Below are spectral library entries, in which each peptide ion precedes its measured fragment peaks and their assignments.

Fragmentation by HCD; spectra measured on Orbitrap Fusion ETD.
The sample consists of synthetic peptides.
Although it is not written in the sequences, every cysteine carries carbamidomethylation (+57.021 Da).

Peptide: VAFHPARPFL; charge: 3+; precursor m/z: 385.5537
110.071 Th / 37 = immonium H
120.081 Th / 6 = immonium F
129.102 Th / 1
132.102 Th / 1 = y1+
136.075 Th / 1
138.066 Th / 2
143.118 Th / 7 = a2+
166.061 Th / 4
171.112 Th / 3 = b2+
179.085 Th / 5
191.118 Th / 4
195.080 Th / 6
199.181 Th / 1
201.122 Th / 1
202.082 Th / 2
212.118 Th / 2
235.118 Th / 2 = int(HP)
244.165 Th / 2
245.125 Th / 1 = int(PF)
257.139 Th / 6 = int(FH-CO)
268.107 Th / 5
273.119 Th / 2
283.176 Th / 1
285.134 Th / 16 = int(FH)
287.171 Th / 2
308.170 Th / 2
312.182 Th / 3
315.166 Th / 2
325.198 Th / 7 = int(PAR)
338.160 Th / 15
340.197 Th / 2
341.182 Th / 1
350.710 Th / 6 = y6++
356.171 Th / 20 = int(AFH)
358.207 Th / 2 = y3-H2O+
362.697 Th / 3
367.163 Th / 1
368.193 Th / 2
376.220 Th / 2 = y3+
410.234 Th / 5
419.239 Th / 18 = y7++
471.751 Th / 2
528.288 Th / 7 = y9++
532.324 Th / 1 = y4+
541.322 Th / 1
569.314 Th / 2 = int(PARPF)
587.328 Th / 5
603.361 Th / 6 = y5+
683.391 Th / 1 = y6-NH3+
700.413 Th / 100 = y6+
837.473 Th / 6 = y7+
Confidence in the match: 0.99

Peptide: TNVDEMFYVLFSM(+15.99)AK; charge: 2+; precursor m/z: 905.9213
101.071 Th / 5
114.057 Th / 4
120.080 Th / 23 = immonium F
129.102 Th / 7 = y1-H2O+
136.075 Th / 7 = immonium Y
156.238 Th / 4
170.705 Th / 5
171.077 Th / 5
175.118 Th / 7
178.213 Th / 32
190.086 Th / 6
216.097 Th / 100 = b2+
243.116 Th / 45
245.074 Th / 7 = int(DE)
289.091 Th / 5
315.166 Th / 12 = b3+
318.146 Th / 42
334.511 Th / 6
365.185 Th / 9 = y3+
383.190 Th / 6
410.520 Th / 7
430.194 Th / 10 = b4+
432.227 Th / 6
439.985 Th / 6
452.216 Th / 35 = y4+
524.193 Th / 6
530.245 Th / 6
535.289 Th / 21 = y5-CH4SO+
559.236 Th / 11 = b5+
561.266 Th / 7
599.285 Th / 32 = y5+
635.322 Th / 6
648.374 Th / 13 = y6-CH4SO+
703.341 Th / 8
712.363 Th / 44 = y6+
747.443 Th / 12 = y7-CH4SO+
770.386 Th / 9
811.439 Th / 27 = y7+
910.503 Th / 23 = y8-CH4SO+
974.499 Th / 39 = y8+
1057.557 Th / 20 = y9-CH4SO+
1064.613 Th / 12
1121.572 Th / 37 = y9+
1188.604 Th / 19 = y10-CH4SO+
1214.911 Th / 7
1252.622 Th / 9 = y10+
1379.772 Th / 20
1381.626 Th / 7
1393.217 Th / 6
1432.693 Th / 10 = y12-CH4SO+
1496.684 Th / 24 = y12+
Confidence in the match: 0.99

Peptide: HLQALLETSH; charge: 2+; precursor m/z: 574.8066
102.055 Th / 3 = immonium E
110.071 Th / 77 = immonium H
120.081 Th / 24
129.102 Th / 8
136.076 Th / 8
138.066 Th / 3 = y1-H2O+
147.112 Th / 7
147.407 Th / 4
147.420 Th / 3
156.077 Th / 73 = y1+
175.119 Th / 3
178.215 Th / 7
185.165 Th / 6
216.097 Th / 6
223.155 Th / 65 = a2+
225.098 Th / 10 = y2-H2O+
228.134 Th / 3
242.148 Th / 9 = int(LQ)
243.109 Th / 34 = y2+
243.134 Th / 3 = int(LE)
251.104 Th / 2
251.150 Th / 100 = b2+
267.149 Th / 12
295.141 Th / 2
313.186 Th / 9 = int(LQA)
343.207 Th / 11
344.154 Th / 23 = y3+
361.199 Th / 24 = b3-H2O+
379.208 Th / 12 = b3+
450.245 Th / 15 = b4+
455.187 Th / 8 = y4-H2O+
473.197 Th / 13 = y4+
525.840 Th / 2
535.343 Th / 4 = a5+
543.787 Th / 3
556.302 Th / 3
556.794 Th / 6
563.329 Th / 23 = b5+
565.801 Th / 26 = prec-H2O++
566.292 Th / 11 = prec-NH3++
586.282 Th / 15 = y5+
671.337 Th / 7
676.413 Th / 17 = b6+
699.367 Th / 12 = y6+
714.851 Th / 28
739.870 Th / 3
743.384 Th / 3
770.399 Th / 23 = y7+
788.389 Th / 12
805.455 Th / 14 = b7+
808.542 Th / 3
880.449 Th / 14 = y8-H2O+
881.436 Th / 36 = y8-NH3+
888.482 Th / 3
898.461 Th / 37 = y8+
906.497 Th / 9 = b8+
937.576 Th / 8
957.513 Th / 8
975.527 Th / 13 = b9-H2O+
993.538 Th / 12 = b9+
999.453 Th / 2
1011.555 Th / 26
1012.544 Th / 3
1086.494 Th / 6
Confidence in the match: 0.99

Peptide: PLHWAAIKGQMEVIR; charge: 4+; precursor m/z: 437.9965
102.055 Th / 8 = immonium E
104.052 Th / 6 = immonium M
110.071 Th / 42 = immonium H
120.081 Th / 16
129.102 Th / 37
130.065 Th / 16
136.075 Th / 6
136.087 Th / 6
143.118 Th / 8
147.113 Th / 8
157.134 Th / 9
159.091 Th / 41 = immonium W
171.113 Th / 10
175.119 Th / 21 = y1+
183.149 Th / 7 = a2+
195.113 Th / 6
201.123 Th / 12
251.113 Th / 7
251.150 Th / 15 = int(LH)
267.644 Th / 18 = b4++
279.144 Th / 6
288.202 Th / 23 = y2+
289.167 Th / 19
303.162 Th / 13 = b5++
348.202 Th / 36 = b3+
364.196 Th / 7
381.217 Th / 12
382.208 Th / 100
386.556 Th / 14
387.271 Th / 38 = y3+
425.263 Th / 9
433.744 Th / 5 = prec-NH3++++
462.251 Th / 6
472.258 Th / 7 = y8-NH3++
476.262 Th / 6
480.768 Th / 32 = y8++
498.303 Th / 9 = y4-H2O+
513.614 Th / 7 = y13+++
516.313 Th / 35 = y4+
534.279 Th / 7 = b4+
537.314 Th / 9 = y9++
551.813 Th / 6 = b10++
554.303 Th / 16
571.322 Th / 8
572.828 Th / 14 = y10++
573.330 Th / 15 = y10++ isotope
590.829 Th / 6
599.330 Th / 10
599.832 Th / 17 = y11-NH3++
604.305 Th / 11
608.347 Th / 19 = y11++
647.356 Th / 21 = y5+
667.387 Th / 25
676.353 Th / 13 = b6+
677.365 Th / 7 = b6+ isotope
701.390 Th / 12 = y12++
775.418 Th / 6 = y6+
777.465 Th / 9
780.472 Th / 20
789.439 Th / 9 = b7+
815.415 Th / 6 = y7-NH3+
832.435 Th / 43 = y7+
879.540 Th / 5
960.525 Th / 14 = y8+
Confidence in the match: 0.99